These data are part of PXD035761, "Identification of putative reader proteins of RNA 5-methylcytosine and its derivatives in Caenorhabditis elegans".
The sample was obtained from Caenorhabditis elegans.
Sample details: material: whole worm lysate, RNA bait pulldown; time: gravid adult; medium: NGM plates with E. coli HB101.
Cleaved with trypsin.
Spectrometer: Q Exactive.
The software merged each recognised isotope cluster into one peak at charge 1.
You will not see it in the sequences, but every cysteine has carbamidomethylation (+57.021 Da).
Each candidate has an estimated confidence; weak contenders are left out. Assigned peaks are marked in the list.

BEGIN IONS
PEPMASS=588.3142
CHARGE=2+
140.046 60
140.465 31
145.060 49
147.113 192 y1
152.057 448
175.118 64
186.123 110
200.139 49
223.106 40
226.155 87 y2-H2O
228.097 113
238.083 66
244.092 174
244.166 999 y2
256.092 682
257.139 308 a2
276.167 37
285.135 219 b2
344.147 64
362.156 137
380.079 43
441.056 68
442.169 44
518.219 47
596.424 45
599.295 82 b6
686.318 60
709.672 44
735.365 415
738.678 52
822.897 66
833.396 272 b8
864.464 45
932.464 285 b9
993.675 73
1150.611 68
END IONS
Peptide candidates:
#1 HFGVSAYAVPK, very strong
Chemical formula: C56H82N14O14 | Monoisotopic mass: 1174.6135 Da | Precursor error: +0.3 ppm | Share of listed intensity explained: 43% | Backbone bonds with an ion: 5 of 10 | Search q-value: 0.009 | Protein match: Gut-specific cysteine proteinase (cpr-1, P25807) | Position in protein: 221-231 | Organism: Caenorhabditis elegans